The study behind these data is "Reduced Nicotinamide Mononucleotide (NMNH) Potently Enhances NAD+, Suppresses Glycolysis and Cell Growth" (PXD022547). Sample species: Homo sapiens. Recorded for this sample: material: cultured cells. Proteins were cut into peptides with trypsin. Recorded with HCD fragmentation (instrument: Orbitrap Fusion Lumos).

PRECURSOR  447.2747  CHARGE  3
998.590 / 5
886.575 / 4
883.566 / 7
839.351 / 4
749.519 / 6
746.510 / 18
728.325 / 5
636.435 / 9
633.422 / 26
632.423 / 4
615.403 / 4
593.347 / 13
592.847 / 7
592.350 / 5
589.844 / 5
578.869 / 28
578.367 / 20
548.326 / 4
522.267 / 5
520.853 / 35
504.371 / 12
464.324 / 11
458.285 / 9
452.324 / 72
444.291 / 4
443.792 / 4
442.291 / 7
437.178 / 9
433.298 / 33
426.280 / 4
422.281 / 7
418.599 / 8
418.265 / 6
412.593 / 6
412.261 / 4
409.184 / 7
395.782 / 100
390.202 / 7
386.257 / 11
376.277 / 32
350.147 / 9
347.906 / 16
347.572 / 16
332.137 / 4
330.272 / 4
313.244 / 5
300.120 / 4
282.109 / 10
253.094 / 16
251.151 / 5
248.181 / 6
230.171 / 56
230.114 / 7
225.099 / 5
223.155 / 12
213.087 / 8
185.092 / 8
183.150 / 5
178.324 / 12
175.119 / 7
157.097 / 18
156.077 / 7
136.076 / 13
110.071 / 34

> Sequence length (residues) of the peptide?
The peptide is 8 residues long.

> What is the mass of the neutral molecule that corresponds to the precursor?
Subtract 1.00728 from the m/z and multiply the result by 3: 1338.802 Da.

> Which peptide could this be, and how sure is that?
SPDHIK(+229.16)GK(+229.16) (near certain)

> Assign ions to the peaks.
376.28 y1 +K(+229.16) | 433.30 y2 +G | 395.78 y3^2 +K(+229.16) | 452.32 y4^2 +I | 520.85 y5^2 +H | 347.57 y5^3 | 578.37 y6^2 +D | 418.27 y7^3 +P | 185.09 b2 +SP | 300.12 b3 +D | 437.18 b4 +H | 282.11 b3-H2O | 157.10 a2 | 409.18 a4 | 213.09 int. PD | 223.16 int. HI-CO | 225.10 int. DH-CO | 251.15 int. HI | 253.09 int. DH | 350.15 int. PDH | 110.07 H immonium | 230.17 intact tag | 347.91 y5^3 iso1 | 418.60 y7^3 iso1 | 578.87 y6^2 iso1